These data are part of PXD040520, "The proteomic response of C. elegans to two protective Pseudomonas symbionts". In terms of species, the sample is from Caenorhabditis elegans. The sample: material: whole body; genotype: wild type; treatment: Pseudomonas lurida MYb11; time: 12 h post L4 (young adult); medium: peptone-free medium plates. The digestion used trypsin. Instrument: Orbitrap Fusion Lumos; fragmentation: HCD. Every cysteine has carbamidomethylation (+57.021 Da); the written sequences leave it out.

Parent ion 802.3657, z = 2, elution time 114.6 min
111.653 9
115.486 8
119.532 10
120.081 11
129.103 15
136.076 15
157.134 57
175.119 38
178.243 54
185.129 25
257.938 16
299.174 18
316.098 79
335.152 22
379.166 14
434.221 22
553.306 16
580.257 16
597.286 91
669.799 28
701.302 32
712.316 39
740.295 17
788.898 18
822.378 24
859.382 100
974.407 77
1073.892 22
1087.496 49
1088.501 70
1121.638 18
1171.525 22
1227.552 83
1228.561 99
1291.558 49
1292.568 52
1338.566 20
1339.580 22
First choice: AIQGM(ox)LDFDYVCR [99%]
Mods: oxidation on M5
Formula: C69H106N18O22S2
Theoretical neutral mass: 1602.7170 Da
Intensity explained: 65%
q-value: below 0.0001
Protein: Probable ATP-citrate synthase (acly-1, P53585)
Protein's organism: Caenorhabditis elegans
Residues whose order the peaks leave open: A1-I2, G4-M5
Peak labels:
175.119: y1 +R
335.152: y2 +C
434.221: y3 +V
597.286: y4 +Y
712.316: y5 +D
859.382: y6 +F
974.407: y7 +D
1087.496: y8 +L
1291.558: y10 +GM(ox)
185.129: b2 +AI
580.257: y4-NH3
1227.552: y10-CH4SO
701.302: y11-H2O++
157.134: a2
299.174: int(IQG)
120.081: imm F
136.076: imm Y
1228.561: y10-CH4SO 13C
1292.568: y10 13C